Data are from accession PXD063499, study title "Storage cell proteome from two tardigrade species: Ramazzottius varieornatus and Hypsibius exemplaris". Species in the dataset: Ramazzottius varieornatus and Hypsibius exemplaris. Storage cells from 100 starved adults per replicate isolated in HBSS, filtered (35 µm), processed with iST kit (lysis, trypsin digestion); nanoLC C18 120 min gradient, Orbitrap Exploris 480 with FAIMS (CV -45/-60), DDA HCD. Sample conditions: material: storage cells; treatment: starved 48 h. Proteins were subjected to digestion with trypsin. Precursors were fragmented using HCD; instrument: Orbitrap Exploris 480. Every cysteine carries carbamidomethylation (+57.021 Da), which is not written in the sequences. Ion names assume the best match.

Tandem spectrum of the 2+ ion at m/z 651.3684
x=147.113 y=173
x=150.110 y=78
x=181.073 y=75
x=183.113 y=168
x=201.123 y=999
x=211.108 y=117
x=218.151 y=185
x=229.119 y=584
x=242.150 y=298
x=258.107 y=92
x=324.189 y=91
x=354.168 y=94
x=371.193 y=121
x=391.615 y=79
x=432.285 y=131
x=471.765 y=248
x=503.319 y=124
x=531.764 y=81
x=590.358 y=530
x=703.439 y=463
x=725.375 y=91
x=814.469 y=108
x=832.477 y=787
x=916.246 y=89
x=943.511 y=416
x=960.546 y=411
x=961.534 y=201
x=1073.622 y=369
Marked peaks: [(147.113, "y1"), (218.151, "y2"), (432.285, "y4"), (503.319, "y5"), (590.358, "y6"), (703.439, "y7"), (832.477, "y8"), (960.546, "y9"), (1073.622, "y10"), (229.119, "b2"), (814.469, "y8-H2O"), (943.511, "y9-NH3"), (471.765, "y9-H2O++"), (211.108, "b2-H2O"), (324.189, "b3-H2O"), (201.123, "a2"), (242.150, "LQ internal"), (371.193, "LQE internal")]
Best candidate: EVLQELSATIAK
Reliability: secure
Mods: none | Calculated mass: 1300.7238 Da | Error: -1.2 ppm | Protein match: Pyrroline-5-carboxylate reductase (RvY_15522, A0A1D1VV69) | Precursor neutral mass: 1300.722 Da | Order not shown by the fragments: E1-V2, T9-I10